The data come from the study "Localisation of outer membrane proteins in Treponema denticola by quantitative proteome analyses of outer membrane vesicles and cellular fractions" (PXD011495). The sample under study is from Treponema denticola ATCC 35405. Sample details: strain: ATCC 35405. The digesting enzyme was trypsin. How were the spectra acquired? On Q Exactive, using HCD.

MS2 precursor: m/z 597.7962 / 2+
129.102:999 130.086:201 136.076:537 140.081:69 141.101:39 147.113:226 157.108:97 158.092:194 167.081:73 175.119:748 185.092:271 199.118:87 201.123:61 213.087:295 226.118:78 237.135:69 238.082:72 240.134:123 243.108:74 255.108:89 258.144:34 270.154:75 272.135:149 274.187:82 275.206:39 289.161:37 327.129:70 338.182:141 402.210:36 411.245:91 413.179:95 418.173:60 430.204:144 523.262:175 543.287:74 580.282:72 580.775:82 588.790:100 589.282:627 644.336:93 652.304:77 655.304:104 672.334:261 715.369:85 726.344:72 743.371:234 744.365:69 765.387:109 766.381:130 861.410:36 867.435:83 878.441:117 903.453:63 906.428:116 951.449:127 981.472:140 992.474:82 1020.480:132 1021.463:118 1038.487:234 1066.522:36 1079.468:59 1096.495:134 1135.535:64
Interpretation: RSGEIEAYNR 0.99
Modifications: none | Calculated mass: 1193.5789 Da | Mass error: -0.9 ppm | Bonds covered: 8 of 9 | Measured neutral mass: 1193.578 Da | Order taken from the database: G3-E4
Peak assignments: imm. Y at 136.076 | y1-18 at 157.108 | y1-17 at 158.092 | y1 at 175.119 | y2-17 at 272.135 | y2 at 289.161 | a4 at 402.210 | b4-17 at 413.179 | b4 at 430.204 | y4 at 523.262 | b5 at 543.287 | precursor-18^2 at 588.790 | precursor-17^2 at 589.282 | a6 at 644.336 | y5 at 652.304 | b6-17 at 655.304 | b6 at 672.334 | a7 at 715.369 | b7-17 at 726.344 | b7 at 743.371 | y6 at 765.387 | a8 at 878.441 | b8 at 906.428 | y8 at 951.449 | a9 at 992.474 | b9 at 1020.480 | y9-17 at 1021.463 | y9 at 1038.487